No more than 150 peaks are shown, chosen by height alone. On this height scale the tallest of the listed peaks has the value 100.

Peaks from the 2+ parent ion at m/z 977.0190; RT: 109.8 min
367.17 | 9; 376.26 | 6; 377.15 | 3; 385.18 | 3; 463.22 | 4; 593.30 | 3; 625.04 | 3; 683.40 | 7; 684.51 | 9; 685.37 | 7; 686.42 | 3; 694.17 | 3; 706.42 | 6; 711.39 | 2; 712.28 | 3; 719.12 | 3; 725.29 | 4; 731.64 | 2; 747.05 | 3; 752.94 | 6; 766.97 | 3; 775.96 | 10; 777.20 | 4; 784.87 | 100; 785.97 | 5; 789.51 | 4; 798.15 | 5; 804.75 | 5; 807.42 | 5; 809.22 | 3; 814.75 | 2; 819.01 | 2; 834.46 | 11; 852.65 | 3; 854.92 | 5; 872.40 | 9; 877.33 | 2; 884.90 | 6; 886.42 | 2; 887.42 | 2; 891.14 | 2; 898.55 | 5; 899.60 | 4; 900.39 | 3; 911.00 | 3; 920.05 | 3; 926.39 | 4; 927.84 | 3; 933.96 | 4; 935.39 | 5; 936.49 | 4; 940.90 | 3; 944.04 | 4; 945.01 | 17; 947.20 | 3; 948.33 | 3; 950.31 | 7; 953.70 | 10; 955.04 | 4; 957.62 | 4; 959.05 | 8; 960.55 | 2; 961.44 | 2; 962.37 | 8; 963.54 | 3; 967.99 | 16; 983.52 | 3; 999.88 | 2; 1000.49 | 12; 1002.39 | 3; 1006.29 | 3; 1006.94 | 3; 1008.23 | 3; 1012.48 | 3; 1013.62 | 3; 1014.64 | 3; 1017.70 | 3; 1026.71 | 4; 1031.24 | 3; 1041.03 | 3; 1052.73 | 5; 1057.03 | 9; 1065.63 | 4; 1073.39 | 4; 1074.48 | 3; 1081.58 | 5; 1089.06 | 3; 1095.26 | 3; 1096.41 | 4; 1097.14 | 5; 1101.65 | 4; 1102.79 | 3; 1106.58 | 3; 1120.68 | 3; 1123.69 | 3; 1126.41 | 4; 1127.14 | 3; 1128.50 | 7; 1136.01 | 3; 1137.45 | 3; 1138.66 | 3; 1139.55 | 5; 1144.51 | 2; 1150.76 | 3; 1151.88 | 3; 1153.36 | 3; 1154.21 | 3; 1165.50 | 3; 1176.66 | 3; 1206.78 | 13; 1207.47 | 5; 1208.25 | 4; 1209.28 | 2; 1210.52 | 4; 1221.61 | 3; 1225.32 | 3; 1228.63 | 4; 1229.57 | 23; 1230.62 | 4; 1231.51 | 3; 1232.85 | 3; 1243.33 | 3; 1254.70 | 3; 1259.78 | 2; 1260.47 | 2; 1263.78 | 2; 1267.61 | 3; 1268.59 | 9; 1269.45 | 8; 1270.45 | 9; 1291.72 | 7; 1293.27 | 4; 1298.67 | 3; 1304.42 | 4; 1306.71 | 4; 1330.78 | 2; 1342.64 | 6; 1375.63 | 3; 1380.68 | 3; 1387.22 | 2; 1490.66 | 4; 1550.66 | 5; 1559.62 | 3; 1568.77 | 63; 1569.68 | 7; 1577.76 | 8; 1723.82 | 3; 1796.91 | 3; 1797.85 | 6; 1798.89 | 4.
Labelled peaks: 376.26 is y1 +K[TMT6plex]; 463.22 is y2 +S; 725.29 is y4 +FD; 872.40 is y5 +M[Oxidation]; 1000.49 is y6 +Q; 1128.50 is y7 +Q; 1229.57 is y8 +T; 1342.64 is y9 +L; 1568.77 is y11 +PE; 784.87 is y11++; 834.46 is y12++ +V; 385.18 is b4; 953.70 is b9; 1081.58 is b10 +Q; 1228.63 is b11 +M[Oxidation]; 1375.63 is b12 +F; 1490.66 is b13 +D; 1577.76 is b14 +S; 775.96 is y11-H2O++; 367.17 is b4-H2O; 593.30 is b6-H2O; 706.42 is b7-H2O; 807.42 is b8-H2O; 967.99 is parent-H2O++; 1230.62 is y8 isotope; 1569.68 is y11 isotope
Plausible peptides:
#1 ALTVPELTQQM[Oxidation]FDSK[TMT6plex]	99%
Mods: oxidation on M11 and a TMT 6/10/11-plex tag on K15
Elemental formula: C83[13C]4H142N19[15N]O28S
Precursor mass error: +5.5 ppm
Share of listed intensity explained: 42%
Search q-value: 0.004
Observed mass: 1952.023 Da

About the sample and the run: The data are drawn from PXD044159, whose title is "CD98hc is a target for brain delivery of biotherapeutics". The origin of the sample is Homo sapiens. Peptides were generated by digestion with trypsin. Instrument and fragmentation method: Orbitrap Fusion, CID. Fragment m/z values are accurate only to about 0.5.